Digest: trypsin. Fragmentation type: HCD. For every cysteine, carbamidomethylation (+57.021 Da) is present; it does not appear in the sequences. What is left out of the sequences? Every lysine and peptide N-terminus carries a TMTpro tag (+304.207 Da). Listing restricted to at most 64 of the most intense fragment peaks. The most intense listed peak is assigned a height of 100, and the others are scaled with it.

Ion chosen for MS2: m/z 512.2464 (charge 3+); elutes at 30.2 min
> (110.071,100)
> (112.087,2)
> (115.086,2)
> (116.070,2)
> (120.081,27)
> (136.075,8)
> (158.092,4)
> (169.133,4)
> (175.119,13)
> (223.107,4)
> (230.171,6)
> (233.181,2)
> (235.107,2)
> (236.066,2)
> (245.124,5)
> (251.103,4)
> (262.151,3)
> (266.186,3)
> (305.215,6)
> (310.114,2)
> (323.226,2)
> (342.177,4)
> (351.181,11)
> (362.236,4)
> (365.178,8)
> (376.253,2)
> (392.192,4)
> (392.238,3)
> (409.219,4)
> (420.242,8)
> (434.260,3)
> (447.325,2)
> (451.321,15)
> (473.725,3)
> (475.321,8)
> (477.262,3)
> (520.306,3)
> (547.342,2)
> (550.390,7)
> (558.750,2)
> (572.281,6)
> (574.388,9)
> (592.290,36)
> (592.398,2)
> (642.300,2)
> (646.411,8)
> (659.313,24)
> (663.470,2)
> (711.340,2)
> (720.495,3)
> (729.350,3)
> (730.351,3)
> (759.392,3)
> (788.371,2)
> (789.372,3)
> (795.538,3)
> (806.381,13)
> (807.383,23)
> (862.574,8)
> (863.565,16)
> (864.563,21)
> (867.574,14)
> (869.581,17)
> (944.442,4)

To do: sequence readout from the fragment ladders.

Precursor: m/z 512.2464; charge: 3+; neutral mass: 1533.717 Da.

y series (read from the C-terminus; start 19.018, water plus a proton):
y1 175.119: +156.101 = R
y2 262.151: +87.032 = S
y3 409.219: +147.068 = F
y4 572.281: +163.062 = Y
y5 659.313: +87.032 = S
y6 806.381: +147.068 = F
Step from the final y ion to the whole peptide (MH+): 728.34 = an unresolved gap

The b-ion series, read from the N-terminus, with a start of 1.007 (one proton):
b1 420.242: +419.235 = a mass that would fit D, after taking off the terminal +304.21
b2 477.262: +57.020 = G
b3 592.290: +115.028 = D
b4 729.350: +137.060 = H

Together the steps give {419.235}GDHFSYFSR, with each open stretch written as its mass.

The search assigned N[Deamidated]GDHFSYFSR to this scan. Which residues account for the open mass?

[TMTpro]-N[Deamidated] accounts for the 419.235 gap (calc. 419.234).
Whole peptide: calculated 1533.717 Da, measured 1533.717.

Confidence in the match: 99%
Ions assigned: 175.119: y(1), 262.151: y(2), 409.219: y(3), 572.281: y(4), 659.313: y(5), 806.381: y(6), 420.242: b(1), 477.262: b(2), 592.290: b(3), 729.350: b(4), 365.178: b(4)^2, 158.092: y(1)-NH3, 245.124: y(2)-NH3, 392.192: y(3)-NH3, 788.371: y(6)-H2O, 711.340: b(4)-H2O, 223.107: SY-CO internal, 235.107: FS internal, 251.103: SY internal, 310.114: GDH internal, 110.071: H immonium, 112.087: R-NH3 immonium, 120.081: F immonium, 136.075: Y immonium, 305.215: whole tag